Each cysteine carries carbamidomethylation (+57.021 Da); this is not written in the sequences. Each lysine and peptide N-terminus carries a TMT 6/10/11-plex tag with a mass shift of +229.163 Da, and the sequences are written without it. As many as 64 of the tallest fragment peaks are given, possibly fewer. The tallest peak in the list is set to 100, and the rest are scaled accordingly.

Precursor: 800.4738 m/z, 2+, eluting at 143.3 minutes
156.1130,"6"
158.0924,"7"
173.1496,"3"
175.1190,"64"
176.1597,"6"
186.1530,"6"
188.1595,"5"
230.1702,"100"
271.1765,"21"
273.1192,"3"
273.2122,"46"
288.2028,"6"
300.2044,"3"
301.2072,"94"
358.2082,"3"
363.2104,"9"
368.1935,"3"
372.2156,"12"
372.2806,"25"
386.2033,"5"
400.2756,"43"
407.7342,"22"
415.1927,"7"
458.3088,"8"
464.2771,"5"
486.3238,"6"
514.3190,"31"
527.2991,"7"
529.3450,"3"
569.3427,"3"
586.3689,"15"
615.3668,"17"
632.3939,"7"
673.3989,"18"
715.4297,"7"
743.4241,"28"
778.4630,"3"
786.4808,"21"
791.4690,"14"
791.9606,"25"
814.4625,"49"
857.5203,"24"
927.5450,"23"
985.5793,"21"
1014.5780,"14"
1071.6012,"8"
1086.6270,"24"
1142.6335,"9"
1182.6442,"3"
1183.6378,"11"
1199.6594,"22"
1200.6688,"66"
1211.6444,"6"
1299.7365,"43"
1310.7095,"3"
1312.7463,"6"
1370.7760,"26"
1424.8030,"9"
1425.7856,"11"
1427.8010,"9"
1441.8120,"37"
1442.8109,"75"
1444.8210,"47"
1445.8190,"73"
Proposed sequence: AVNTQALSGAGILR
Probability: 99%
Chemical formula: C66[13C]4H123N20[15N]O21 | Explained intensity: 70% | Cleavages seen: 13 of 13 | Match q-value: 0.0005 | From protein: Sorting nexin-2 (SNX2, O60749) | Species: Homo sapiens | Precursor neutral mass: 1598.933 Da
Ions assigned: tag ion (230.1702), b1 (301.2072), y12 (1200.6688), y1 (175.1190), b6 (814.4625), a1 (273.2122), b2 (400.2756), y13 (1299.7365), b3 (514.3190), b5 (743.4241), prec-17^2 (791.9606), a2 (372.2806), y9 (857.5203), y11 (1086.6270), b7 (927.5450), b11 (1199.6594), y10 (985.5793), y2-17 (271.1765), y8 (786.4808), y7 (673.3989), b4 (615.3668), y6 (586.3689), b8 (1014.5780), prec-18^2 (791.4690), y12-17 (1183.6378), b10 (1142.6335), b9 (1071.6012), y4 (458.3088), y1-17 (158.0924), int(NTQA) (415.1927), a5 (715.4297), a3 (486.3238), b12 (1312.7463), y2 (288.2028), y6-17 (569.3427), int(SGAG) (273.1192), y5 (529.3450)

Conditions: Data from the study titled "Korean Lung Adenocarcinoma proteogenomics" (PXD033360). The specimen is from Homo sapiens. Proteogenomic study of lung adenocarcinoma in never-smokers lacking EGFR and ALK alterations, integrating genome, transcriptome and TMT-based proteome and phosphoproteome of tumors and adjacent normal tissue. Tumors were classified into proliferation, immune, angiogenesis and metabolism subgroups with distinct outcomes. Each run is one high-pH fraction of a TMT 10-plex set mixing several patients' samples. Conditions of this sample: material: lung tissue; clinical group: never-smoker lung adenocarcinoma without EGFR or ALK alteration; extract: tryptic peptides, high-pH reversed-phase fraction, global proteome; fraction: 7. Cleaved with trypsin. Spectra were recorded on Q Exactive using HCD fragmentation.